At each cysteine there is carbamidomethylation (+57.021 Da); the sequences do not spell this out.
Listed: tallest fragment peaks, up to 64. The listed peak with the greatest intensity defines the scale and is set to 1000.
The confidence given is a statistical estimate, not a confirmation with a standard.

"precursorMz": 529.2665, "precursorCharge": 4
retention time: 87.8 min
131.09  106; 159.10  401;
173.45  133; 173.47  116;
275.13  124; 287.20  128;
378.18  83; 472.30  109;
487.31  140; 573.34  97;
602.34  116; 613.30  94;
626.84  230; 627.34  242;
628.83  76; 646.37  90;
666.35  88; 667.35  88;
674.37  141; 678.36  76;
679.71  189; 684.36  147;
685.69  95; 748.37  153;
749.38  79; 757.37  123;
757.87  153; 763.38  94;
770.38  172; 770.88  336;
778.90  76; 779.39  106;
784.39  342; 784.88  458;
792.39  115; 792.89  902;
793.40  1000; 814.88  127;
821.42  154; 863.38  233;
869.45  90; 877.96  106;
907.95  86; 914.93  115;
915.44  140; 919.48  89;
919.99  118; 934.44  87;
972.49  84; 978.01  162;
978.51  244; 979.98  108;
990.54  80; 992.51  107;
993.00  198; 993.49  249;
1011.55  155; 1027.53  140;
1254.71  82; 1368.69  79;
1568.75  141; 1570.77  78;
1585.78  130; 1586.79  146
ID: NM[Oxidation]VLQEDAILHSEDSLRK
Posterior probability: 99%
Modifications: oxidation on M2
Chemical formula: C88H148N26O32S
Monoisotopic mass: 2113.0474 Da
Error: -4.9 ppm
Cleavages seen: 9 of 17
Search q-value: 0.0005
Protein: BLOC-1-related complex subunit 7 (Borcs7, Q9CRC6)
Species: Mus musculus
Neutral mass: 2113.037 Da
Peak annotations: z1 at 131.09; z2 at 287.20; c3 at 378.18; z4 at 487.31; z5 at 602.34; z11++ at 626.84; z11++ M+1 at 627.34; z12++ at 684.36; c6 at 748.37; c13++ at 757.37; c13++ M+1 at 757.87; c14++ at 814.88; c7 at 863.38; z15++ at 869.45; c16++ at 914.93; c16++ M+1 at 915.44; c8 at 934.44; z17++ at 992.51; c17++ at 993.00

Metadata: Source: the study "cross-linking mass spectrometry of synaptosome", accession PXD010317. The sample was obtained from Mus musculus. Digestion was done with trypsin. Data were collected with ETD fragmentation on LTQ Orbitrap Elite.